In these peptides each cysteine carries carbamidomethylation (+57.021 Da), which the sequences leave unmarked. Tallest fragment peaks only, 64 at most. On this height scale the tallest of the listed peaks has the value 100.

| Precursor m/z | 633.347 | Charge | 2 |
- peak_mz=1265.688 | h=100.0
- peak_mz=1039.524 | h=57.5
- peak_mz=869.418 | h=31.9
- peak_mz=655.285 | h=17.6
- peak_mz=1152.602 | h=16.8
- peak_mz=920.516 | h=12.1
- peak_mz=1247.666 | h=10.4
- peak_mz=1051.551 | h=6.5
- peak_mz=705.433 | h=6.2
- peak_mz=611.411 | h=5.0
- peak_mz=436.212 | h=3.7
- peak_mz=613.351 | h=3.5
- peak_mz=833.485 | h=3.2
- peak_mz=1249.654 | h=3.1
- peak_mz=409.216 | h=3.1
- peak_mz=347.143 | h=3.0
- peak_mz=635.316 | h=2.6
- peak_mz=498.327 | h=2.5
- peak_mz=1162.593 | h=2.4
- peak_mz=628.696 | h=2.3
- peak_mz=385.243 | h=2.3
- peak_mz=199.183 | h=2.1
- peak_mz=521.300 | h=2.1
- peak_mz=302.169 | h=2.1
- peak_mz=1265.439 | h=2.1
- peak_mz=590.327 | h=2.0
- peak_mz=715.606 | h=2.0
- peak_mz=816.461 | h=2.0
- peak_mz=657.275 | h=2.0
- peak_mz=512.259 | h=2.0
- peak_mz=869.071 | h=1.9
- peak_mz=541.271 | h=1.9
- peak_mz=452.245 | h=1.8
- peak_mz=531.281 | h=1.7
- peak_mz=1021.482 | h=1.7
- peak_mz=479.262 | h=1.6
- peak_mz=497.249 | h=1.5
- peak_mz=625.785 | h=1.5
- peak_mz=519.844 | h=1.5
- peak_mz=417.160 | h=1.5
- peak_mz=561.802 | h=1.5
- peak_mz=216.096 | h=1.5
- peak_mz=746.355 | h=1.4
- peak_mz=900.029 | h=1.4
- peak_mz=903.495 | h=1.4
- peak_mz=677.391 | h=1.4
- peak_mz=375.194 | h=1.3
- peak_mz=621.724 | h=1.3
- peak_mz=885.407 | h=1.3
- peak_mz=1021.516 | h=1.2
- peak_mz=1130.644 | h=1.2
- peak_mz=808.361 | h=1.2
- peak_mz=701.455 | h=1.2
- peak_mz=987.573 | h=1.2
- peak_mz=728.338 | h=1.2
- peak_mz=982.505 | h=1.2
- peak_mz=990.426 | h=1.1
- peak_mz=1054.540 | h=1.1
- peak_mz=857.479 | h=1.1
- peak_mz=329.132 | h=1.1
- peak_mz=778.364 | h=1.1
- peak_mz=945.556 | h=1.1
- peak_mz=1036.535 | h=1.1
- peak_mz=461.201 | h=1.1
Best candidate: LIGIK[hydroxyisobutyryl]DMYAR
Probability correct: 0.90
Close rivals: n/a
Elemental formula: C57H96N14O16S
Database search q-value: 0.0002
From protein: Small ribosomal subunit protein uS5m (Mrps5, Q99N87)
Precursor neutral mass: 1264.679 Da
Order not shown by the fragments: D6-M7, Y8-R10
Assigned peaks: 1265.688 = parent; 1039.524 = y(8); 869.418 = y(6); 655.285 = y(5); 1152.602 = y(9); 611.411 = b(5); 409.216 = y(3); 498.327 = int. IGIK[hydroxyisobutyryl]; 385.243 = int. GIK[hydroxyisobutyryl]; 199.183 = a(2); 1021.516 = y(8)-H2O; 982.505 = y(7); 857.479 = b(7)

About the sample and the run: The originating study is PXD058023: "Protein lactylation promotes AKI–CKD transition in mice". The analysed material came from Mus musculus. Sample details: material: kidney. Proteins were proteolysed with trypsin. The measurements were made on timsTOF Pro. Where isotope peaks gave a fragment's charge, it was converted to its singly charged m/z.